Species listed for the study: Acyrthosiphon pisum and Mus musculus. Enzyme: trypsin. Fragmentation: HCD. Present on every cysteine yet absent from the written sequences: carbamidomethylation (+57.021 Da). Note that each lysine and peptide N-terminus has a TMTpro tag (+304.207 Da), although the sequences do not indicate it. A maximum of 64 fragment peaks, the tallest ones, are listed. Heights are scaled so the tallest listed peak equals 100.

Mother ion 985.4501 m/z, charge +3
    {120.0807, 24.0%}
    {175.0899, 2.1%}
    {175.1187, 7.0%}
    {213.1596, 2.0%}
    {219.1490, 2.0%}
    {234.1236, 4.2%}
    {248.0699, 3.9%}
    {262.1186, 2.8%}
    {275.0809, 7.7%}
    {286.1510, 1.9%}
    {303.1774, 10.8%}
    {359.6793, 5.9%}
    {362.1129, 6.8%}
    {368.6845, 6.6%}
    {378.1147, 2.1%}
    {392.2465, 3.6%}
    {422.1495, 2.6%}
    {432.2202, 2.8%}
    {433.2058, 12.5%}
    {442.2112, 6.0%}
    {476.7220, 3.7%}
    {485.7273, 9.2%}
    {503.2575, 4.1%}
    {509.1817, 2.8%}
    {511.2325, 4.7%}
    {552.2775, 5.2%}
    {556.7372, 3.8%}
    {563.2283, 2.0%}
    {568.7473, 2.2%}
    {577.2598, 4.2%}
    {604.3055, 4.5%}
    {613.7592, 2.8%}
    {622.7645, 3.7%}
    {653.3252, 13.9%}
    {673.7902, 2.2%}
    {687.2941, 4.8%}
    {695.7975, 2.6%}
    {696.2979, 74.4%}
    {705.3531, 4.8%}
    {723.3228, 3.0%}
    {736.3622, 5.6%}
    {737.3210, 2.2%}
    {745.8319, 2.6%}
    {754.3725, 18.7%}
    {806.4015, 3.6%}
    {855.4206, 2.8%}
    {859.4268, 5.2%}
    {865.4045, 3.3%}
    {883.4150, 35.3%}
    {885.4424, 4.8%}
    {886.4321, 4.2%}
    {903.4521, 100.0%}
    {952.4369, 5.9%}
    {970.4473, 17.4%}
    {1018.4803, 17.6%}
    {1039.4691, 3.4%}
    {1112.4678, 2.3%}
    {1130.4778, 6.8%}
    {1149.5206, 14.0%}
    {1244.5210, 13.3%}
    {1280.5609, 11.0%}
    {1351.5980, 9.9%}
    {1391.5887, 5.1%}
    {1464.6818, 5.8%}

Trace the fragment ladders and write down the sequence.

With m/z 985.4501 and charge 3+, the precursor has a neutral mass of 2953.328 Da.

y ladder (C-terminus first), start = water + proton (19.018):
y1 175.1187: +156.1009 = R
y2 303.1774: +128.0587 = Q
y3 432.2202: +129.0428 = E
y4 503.2575: +71.0373 = A
y5 604.3055: +101.0480 = T
y6 705.3531: +101.0476 = T
y7 806.4015: +101.0484 = T
y8 903.4521: +97.0506 = P
y9 1018.4803: +115.0282 = D
y10 1149.5206: +131.0403 = M
y11 1280.5609: +131.0403 = M
y12 1351.5980: +71.0371 = A
y13 1464.6818: +113.0838 = L/I
Taking the last y ion from MH+ leaves 1489.65 = an unresolved gap

Reading the b ions from the N-terminus, with a proton (1.007) as the start:
b1 392.2465: +391.2392 = S with the terminal +304.21
b2 552.2775: +160.0310 = C(+57.02)
b3 653.3252: +101.0477 = T
b4 754.3725: +101.0473 = T
b5 883.4150: +129.0425 = E
b6 970.4473: +87.0323 = S
b7 1130.4778: +160.0305 = C(+57.02)
b8 1244.5210: +114.0432 = N
b9 1391.5887: +147.0677 = F

Joining the ladders at b 1391.5887 and y 1464.6818: 99.07 = V

The matching peptide is SCTTESCNFVLAMMDPTTTAEQR; 2953.325 Da is its calculated mass. Telling L from I takes more than these masses.

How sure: 99%
Explained peaks: 903.4521: y8, 883.4150: b5, 120.0807: imm(F), 754.3725: b4, 1018.4803: y9, 970.4473: b6, 1149.5206: y10, 653.3252: b3, 1244.5210: b8, 1280.5609: y11, 303.1774: y2, 1351.5980: y12, 275.0809: internal CN, 175.1187: y1, 1130.4778: b7, 362.1129: internal SCN, 952.4369: b6-H2O, 1464.6818: y13, 736.3622: b4-H2O, 552.2775: b2, 1391.5887: b9, 705.3531: y6, 885.4424: y8-H2O, 604.3055: y5, 234.1236: internal NF-CO, 886.4321: y8-NH3, 503.2575: y4, 248.0699: internal SC, 806.4015: y7, 392.2465: b1, 865.4045: b5-H2O, 855.4206: a5, 432.2202: y3, 262.1186: internal NF, 509.1817: internal SCNF, 422.1495: internal CNF, 1112.4678: b7-H2O, 378.1147: internal MMD, 213.1596: internal VL, 286.1510: y2-NH3